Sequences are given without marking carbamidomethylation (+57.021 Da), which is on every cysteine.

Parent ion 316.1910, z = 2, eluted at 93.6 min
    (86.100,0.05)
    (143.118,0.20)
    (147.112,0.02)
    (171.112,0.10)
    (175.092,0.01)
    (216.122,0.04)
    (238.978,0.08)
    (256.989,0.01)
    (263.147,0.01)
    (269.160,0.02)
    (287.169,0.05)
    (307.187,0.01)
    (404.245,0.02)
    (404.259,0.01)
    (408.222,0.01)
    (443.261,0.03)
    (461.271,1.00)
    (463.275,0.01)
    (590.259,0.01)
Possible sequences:
1) GLGSGIK, probability 0.90
Modifications: none | Molecular formula: C27H50N8O9 | Monoisotopic mass: 630.3701 Da | Intensity explained: 81% | Protein match: Sec-independent protein translocase protein TatA (tatA, O25088) | Location: 32-38 | Protein's organism: Helicobacter pylori | Measured neutral mass: 630.367 Da | Stretches of unproven order: G1-L2, S4-I6
Peak labels: {"147.112": "y1", "404.245": "y4", "461.271": "y5", "171.112": "b2", "443.261": "y5-H2O", "143.118": "a2", "307.187": "precursor-H2O^2+"}

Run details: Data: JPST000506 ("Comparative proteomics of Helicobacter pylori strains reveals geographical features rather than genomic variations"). Conditions of this sample: organism: Helicobacter pylori. The proteins were cleaved with trypsin.